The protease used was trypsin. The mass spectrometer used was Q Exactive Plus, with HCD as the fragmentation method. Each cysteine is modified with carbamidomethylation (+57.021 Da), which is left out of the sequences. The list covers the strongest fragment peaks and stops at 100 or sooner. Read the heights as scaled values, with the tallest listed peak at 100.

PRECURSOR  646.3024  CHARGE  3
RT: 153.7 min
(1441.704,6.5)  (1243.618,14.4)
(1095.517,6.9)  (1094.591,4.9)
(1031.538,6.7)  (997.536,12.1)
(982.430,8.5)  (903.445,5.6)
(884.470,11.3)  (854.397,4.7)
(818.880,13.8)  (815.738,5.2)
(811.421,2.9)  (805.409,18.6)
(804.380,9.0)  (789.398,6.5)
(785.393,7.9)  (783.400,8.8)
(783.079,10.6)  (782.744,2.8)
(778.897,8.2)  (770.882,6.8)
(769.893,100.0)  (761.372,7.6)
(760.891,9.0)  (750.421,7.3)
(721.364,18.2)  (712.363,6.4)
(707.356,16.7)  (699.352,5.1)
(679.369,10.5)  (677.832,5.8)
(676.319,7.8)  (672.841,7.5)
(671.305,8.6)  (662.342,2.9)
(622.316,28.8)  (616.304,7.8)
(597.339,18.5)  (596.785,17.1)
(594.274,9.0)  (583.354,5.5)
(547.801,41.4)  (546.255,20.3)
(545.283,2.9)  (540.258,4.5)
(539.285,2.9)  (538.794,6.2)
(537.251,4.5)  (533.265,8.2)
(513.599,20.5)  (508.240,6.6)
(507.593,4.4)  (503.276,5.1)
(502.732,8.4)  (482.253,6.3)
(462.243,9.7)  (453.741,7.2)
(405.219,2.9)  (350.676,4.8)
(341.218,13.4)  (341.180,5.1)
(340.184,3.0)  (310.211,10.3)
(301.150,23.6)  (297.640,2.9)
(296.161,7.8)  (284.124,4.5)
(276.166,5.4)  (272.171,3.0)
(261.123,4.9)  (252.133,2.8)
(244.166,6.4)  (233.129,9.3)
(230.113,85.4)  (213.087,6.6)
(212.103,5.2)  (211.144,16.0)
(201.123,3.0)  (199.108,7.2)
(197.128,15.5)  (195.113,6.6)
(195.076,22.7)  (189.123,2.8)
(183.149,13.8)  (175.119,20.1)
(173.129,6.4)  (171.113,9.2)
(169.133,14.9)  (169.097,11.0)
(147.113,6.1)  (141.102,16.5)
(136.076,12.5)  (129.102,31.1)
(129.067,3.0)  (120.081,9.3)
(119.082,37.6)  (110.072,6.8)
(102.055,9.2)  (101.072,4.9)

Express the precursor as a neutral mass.
Multiplying (m/z − 1.00728) by 3 gives a neutral mass of 1935.885 Da.

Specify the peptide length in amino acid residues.
Residue count: 16.

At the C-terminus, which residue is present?
Arginine (R)

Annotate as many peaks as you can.
- 175.119: y1
- 276.166: y2
- 462.243: y3
- 671.305: y10²⁺
- 818.880: y13²⁺
- 546.255: y13³⁺
- 854.397: y14²⁺
- 230.113: b2
- 301.150: b3
- 545.283: y4-H3PO4
- 804.380: y6-H3PO4
- 903.445: y7-H3PO4
- 1031.538: y8-H3PO4
- 1243.618: y10-H3PO4
- 622.316: y10-H3PO4²⁺
- 672.841: y11-H3PO4²⁺
- 721.364: y12-H3PO4²⁺
- 769.893: y13-H3PO4²⁺
- 805.409: y14-H3PO4²⁺
- 212.103: b2-H2O
- 213.087: b2-NH3
- 284.124: b3-NH3
- 296.161: internal-PPT
- 341.180: internal-PDK
- 508.240: internal-PPTPD
- 539.285: internal-PTPDK
- 699.352: internal-PDKVQM
- 101.072: imm Q

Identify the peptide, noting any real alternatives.
TQAPPTPDKVQMT(+79.97)WTR
Estimated probability: 99%